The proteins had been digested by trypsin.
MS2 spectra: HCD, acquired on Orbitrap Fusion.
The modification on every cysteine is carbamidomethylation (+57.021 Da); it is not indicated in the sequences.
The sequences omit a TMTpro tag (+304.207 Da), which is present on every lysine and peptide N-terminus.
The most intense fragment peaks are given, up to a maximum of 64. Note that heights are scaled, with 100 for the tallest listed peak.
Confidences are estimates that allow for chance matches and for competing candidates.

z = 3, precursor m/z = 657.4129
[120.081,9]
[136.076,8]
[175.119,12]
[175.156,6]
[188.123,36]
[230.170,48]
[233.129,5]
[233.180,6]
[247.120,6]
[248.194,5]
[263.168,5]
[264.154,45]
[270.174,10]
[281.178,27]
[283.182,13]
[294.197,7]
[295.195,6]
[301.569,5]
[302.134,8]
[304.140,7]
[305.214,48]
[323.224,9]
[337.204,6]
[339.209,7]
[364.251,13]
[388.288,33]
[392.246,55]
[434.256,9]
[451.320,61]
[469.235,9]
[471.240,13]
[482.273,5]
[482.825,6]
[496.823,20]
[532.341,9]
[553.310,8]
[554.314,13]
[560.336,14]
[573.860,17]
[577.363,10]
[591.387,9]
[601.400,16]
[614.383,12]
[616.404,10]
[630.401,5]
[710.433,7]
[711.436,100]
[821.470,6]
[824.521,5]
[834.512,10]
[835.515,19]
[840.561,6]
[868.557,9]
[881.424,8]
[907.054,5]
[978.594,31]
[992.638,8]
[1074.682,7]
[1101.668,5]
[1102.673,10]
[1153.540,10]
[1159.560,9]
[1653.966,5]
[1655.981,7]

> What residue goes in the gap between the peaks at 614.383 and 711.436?
The distance between the peaks is 97.053, which fits the residue mass of proline (P), 97.053.

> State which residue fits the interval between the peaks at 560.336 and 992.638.
Gap: 432.302 | Match: lysine (K) with a TMTpro tag | Residue mass: 432.302

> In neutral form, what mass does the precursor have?
That works out to 1969.217 Da: (m/z − 1.00728) × 3.

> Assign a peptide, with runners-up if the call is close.
SPAKPGIPYK
Assignment confidence: high, 99%

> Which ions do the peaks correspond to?
136.076 is imm Y; 305.214 is tag ion; 364.251 is a1; 392.246 is b1; 451.320 is y1; 496.823 is b4²⁺; 532.341 is a3; 560.336 is b3; 573.860 is b6²⁺; 601.400 is internal PAK; 614.383 is y2; 630.401 is b7²⁺; 711.436 is y3; 824.521 is y4; 868.557 is internal PAKPGI; 978.594 is y6; 992.638 is b4